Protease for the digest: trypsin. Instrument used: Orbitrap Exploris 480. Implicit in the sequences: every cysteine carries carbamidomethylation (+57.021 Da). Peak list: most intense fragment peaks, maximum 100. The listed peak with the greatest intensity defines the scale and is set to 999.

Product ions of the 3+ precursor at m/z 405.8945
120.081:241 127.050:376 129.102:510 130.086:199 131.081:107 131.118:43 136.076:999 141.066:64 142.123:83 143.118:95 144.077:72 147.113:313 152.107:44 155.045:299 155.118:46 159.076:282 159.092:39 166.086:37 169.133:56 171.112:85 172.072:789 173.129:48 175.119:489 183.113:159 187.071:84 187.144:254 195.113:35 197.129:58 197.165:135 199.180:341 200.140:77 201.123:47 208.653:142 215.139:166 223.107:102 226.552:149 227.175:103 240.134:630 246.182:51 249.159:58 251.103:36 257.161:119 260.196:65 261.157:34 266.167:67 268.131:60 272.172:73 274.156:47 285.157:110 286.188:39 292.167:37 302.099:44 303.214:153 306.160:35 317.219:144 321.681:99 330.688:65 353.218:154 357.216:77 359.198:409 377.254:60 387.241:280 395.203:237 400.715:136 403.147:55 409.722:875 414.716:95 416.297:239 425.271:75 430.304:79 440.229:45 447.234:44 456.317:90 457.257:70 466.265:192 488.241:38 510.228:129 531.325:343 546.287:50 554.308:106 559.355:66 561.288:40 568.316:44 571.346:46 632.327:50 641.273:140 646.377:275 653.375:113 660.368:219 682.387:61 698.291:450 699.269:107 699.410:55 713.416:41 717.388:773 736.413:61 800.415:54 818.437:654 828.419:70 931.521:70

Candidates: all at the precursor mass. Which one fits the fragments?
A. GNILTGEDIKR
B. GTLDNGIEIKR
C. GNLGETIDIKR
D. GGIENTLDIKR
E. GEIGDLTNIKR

GNILTGEDIKR, option A.

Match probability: 99%
Fragment ions: 131.081 (TG-CO internal); 141.066 (TG-H2O internal); 144.077 (a2+); 155.045 (b2-NH3+); 159.076 (TG internal); 172.072 (b2+); 175.119 (y1+); 187.071 (GE internal); 187.144 (LT-CO internal); 197.129 (LT-H2O internal); 199.180 (IL-CO internal); 200.140 (y3-NH3++); 208.653 (y3++); 215.139 (LT internal); 227.175 (IL internal); 257.161 (a3+); 266.167 (y4++); 268.131 (b3-NH3+); 285.157 (b3+); 286.188 (y2-NH3+); 302.099 (GED internal); 303.214 (y2+); 321.681 (y5-H2O++); 330.688 (y5++); 357.216 (DIK internal); 359.198 (y6++); 400.715 (y7-H2O++); 403.147 (TGED internal); 409.722 (y7++); 416.297 (y3+); 457.257 (y8-H2O++); 466.265 (y8++); 531.325 (y4+); 660.368 (y5+); 717.388 (y6+); 818.437 (y7+); 931.521 (y8+)